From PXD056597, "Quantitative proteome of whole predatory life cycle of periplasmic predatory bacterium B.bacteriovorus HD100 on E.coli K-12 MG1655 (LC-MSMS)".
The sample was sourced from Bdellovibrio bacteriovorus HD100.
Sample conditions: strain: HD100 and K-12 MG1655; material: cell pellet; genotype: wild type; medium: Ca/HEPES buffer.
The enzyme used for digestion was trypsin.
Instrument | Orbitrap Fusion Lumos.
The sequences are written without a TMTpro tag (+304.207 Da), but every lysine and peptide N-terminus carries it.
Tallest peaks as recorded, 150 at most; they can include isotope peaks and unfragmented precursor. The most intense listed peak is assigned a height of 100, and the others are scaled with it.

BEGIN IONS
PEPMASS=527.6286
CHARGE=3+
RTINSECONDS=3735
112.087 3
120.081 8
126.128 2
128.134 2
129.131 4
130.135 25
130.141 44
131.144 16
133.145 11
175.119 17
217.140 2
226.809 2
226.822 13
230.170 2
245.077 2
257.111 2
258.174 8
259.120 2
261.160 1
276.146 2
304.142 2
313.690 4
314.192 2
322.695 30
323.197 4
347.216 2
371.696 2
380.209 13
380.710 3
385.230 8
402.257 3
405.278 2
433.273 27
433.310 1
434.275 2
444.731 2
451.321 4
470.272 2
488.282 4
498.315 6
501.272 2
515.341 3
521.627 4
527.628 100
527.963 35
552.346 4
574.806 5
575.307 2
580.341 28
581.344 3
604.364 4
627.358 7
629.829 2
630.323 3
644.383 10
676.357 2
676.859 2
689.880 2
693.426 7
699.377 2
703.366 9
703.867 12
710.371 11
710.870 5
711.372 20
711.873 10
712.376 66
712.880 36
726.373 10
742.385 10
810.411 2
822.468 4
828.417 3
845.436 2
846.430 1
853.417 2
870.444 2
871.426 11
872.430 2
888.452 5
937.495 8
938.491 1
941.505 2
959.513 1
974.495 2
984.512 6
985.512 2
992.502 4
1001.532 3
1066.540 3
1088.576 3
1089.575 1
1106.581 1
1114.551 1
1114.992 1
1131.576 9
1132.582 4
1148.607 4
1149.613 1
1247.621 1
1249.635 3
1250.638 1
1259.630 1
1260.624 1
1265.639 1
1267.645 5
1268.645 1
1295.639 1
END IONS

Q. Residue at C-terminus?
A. Arginine, i.e. R.

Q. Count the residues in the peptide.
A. The peptide has 10 residues.

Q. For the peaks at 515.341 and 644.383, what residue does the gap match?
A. The residue mass of glutamate (E) is 129.043, which matches the gap of 129.042.

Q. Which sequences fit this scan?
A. QFLEDELARR, almost certain, 99%

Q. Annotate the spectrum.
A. immonium R-NH3 at 112.087, immonium F at 120.081, reporter ion at 126.128, reporter ion at 128.134, reporter ion at 129.131, reporter ion at 130.135, reporter ion at 130.141, reporter ion at 131.144, reporter ion at 133.145, y1 at 175.119, int. ED at 245.077, y4^2+ at 258.174, int. FL at 261.160, y5-H2O^2+ at 313.690, y5-H2O^2+ iso1 at 314.192, y5^2+ at 322.695, y5^2+ iso1 at 323.197, y6-NH3^2+ at 371.696, y6^2+ at 380.209, y6^2+ iso1 at 380.710, y3-NH3 at 385.230, y3 at 402.257, a1 at 405.278, b1 at 433.273, b1 iso1 at 434.275, y7^2+ at 444.731, int. ELAR at 470.272, y4-NH3 at 498.315, y8^2+ at 501.272, y4 at 515.341, p-H2O^3+ at 521.627, p^3+ at 527.628, p^3+ iso1 at 527.963, a2 at 552.346, y9^2+ at 574.806, y9^2+ iso1 at 575.307, b2 at 580.341, b2 iso1 at 581.344, y5-NH3 at 627.358, y5 at 644.383, b3 at 693.426, y6-NH3 at 742.385, b4 at 822.468, y7-H2O at 870.444, y7-NH3 at 871.426, y7-NH3 iso1 at 872.430, y7 at 888.452, b5 at 937.495, b5 iso1 at 938.491, y8-NH3 at 984.512, y8-NH3 iso1 at 985.512, y8 at 1001.532, b6 at 1066.540, y9-NH3 at 1131.576, y9-NH3 iso1 at 1132.582, y9 at 1148.607, y9 iso1 at 1149.613

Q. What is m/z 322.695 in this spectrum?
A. At m/z 322.695: y5^2+, corresponding to the last 5 residues (ELARR), charge 2+.

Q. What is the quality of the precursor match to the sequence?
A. The error is -0.2 ppm relative to the theoretical m/z of 527.6287.

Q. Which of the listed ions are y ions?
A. y1, y3, y4, y5, y6, y7, y8 and y9.